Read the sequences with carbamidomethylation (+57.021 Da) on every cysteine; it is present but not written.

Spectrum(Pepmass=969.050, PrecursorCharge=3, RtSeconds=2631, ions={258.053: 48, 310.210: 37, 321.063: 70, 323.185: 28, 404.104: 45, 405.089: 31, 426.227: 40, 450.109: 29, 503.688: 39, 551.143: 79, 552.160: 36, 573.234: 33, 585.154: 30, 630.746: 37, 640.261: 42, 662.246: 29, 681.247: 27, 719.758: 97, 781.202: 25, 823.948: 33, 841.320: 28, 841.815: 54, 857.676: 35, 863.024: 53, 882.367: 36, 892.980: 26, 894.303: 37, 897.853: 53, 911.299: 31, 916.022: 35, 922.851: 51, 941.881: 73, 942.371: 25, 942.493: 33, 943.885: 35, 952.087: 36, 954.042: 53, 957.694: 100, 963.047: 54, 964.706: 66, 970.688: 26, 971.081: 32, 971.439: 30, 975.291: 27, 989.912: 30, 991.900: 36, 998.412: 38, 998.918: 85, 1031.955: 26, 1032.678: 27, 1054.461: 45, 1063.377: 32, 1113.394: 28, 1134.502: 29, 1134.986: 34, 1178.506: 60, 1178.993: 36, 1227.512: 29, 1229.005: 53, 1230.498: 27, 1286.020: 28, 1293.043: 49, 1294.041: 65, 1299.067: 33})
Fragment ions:
y4: 573.234
y7²⁺ +LCC: 503.688
y11²⁺: 719.758
y14²⁺ +GSV: 841.320
y15²⁺ +L: 897.853
y18²⁺ +ILS: 1054.461
y19²⁺ +C: 1134.502
y22²⁺ +ETS: 1293.043
b2 +CC: 321.063
b3 +E: 450.109
b4 +T: 551.143
b7 +SCI: 911.299
y10-H2O²⁺: 630.746
prec-H2O³⁺: 963.047
y14²⁺+i: 841.815
Candidate: CCETSCILSLGSVCNTGLCCHECK (probable)
Mods: only the fixed ones
Calculated monoisotopic mass: 2904.1461 Da
Share of listed intensity explained: 27%
Neutral mass: 2904.128 Da
Residues the ladder does not order: L8-S9, G11-V13, C14-G17, L18-C20, H21-K24

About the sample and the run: Sample details: organism: Macaca fascicularis; material: sperm. Digestion was done with trypsin. Note that the instrument was timsTOF Pro.